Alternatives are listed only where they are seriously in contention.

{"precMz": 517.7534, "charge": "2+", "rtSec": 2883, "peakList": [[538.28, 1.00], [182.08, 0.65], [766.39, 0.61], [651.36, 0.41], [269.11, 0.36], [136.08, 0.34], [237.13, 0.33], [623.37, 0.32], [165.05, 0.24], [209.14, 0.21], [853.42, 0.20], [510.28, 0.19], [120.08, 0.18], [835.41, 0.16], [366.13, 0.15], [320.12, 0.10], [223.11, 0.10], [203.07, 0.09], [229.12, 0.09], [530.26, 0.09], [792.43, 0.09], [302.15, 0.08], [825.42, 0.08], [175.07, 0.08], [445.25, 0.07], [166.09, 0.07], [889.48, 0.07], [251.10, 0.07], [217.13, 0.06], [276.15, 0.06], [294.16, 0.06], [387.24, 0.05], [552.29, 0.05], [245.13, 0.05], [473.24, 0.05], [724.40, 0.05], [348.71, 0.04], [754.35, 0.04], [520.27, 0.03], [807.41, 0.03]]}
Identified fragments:
m/z 182.08: y1 +Y
m/z 269.11: y2 +S
m/z 237.13: b2 +HV
m/z 294.16: b3 +G
m/z 538.28: b5 +PF
m/z 651.36: b6 +I
m/z 766.39: b7 +D
m/z 853.42: b8 +S
m/z 251.10: y2-H2O
m/z 366.13: y3-H2O
m/z 276.15: b3-H2O
m/z 520.27: b5-H2O
m/z 835.41: b8-H2O
m/z 209.14: a2
m/z 510.28: a5
m/z 623.37: a6
m/z 825.42: a8
m/z 175.07: int. DS-CO
m/z 203.07: int. DS
m/z 217.13: int. PF-CO
m/z 229.12: int. ID
m/z 245.13: int. PF
m/z 302.15: int. GPF
m/z 473.24: int. PFID
m/z 136.08: Y immonium
Assignment: HVGPFIDSY
Conf.: near certain, 99%
Could also be: n/a
Modifications: none; Chemical formula: C49H67N11O14; Precursor error: +5.2 ppm; Intensity explained: 82%; Bonds covered: 6 of 8; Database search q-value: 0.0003; Species: Homo sapiens; Neutral mass: 1033.492 Da; Stretches of unproven order: H1-V2, P4-F5

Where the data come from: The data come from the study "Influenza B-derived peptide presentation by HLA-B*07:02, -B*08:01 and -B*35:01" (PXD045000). The sample analysed here came from Homo sapiens. Sample conditions: strain: C1R.B*35:01; material: B-lymphoblastoid cells; genotype: transfected with HLA-B*35:01; treatment: uninfected; extract: HLA class I peptides immunopurified with W6/32 antibody; fraction: pool 1. Enzyme field: none; sample not digested. Instrument | Q Exactive.